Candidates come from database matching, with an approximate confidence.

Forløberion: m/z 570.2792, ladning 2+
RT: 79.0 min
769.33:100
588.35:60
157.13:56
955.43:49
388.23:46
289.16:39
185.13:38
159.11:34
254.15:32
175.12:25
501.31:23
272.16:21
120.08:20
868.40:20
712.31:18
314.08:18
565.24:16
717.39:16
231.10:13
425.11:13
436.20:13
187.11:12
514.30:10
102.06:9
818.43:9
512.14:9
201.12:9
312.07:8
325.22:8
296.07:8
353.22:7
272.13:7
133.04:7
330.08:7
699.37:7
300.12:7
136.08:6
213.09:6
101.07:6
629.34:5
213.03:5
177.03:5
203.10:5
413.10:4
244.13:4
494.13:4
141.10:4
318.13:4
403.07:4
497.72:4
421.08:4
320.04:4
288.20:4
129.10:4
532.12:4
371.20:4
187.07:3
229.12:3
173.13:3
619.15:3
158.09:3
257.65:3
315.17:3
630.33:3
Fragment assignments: 102.06 Imm-E, 120.08 Imm-F, 133.04 Imm-C(cam), 157.13 a2, 158.09 y1-NH3, 159.11 internal SV-CO, 173.13 internal LS-CO, 175.12 y1, 185.13 b2, 187.11 internal SV, 201.12 internal LS, 203.10 internal ET-CO, 213.09 internal ET-H2O, 231.10 internal ET, 244.13 internal SVG, 254.15 b3-H2O, 272.16 b3, 318.13 y2-NH3, 353.22 b4-H2O, 436.20 y3, 565.24 y4, 712.31 y5, 769.33 y6, 868.40 y7, 955.43 y8
Top candidate: ALSVGFETC(cam)R
Chance of being right: 99%
Modified residues: carbamidomethylation on C9
Theoretical neutral mass: 1138.5441 Da
Error: -0.2 ppm
Bonds covered: 7 of 9
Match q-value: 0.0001
Source protein: CD44 antigen (CD44, F6ZDZ8)
Position in protein: 69-78
Precursor neutral mass: 1138.544 Da
Order taken from the database: A1-L2, T8-C9

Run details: The sample was prepared from Macaca mulatta. Enzyme: trypsin. Spectra were recorded on Q Exactive using HCD fragmentation.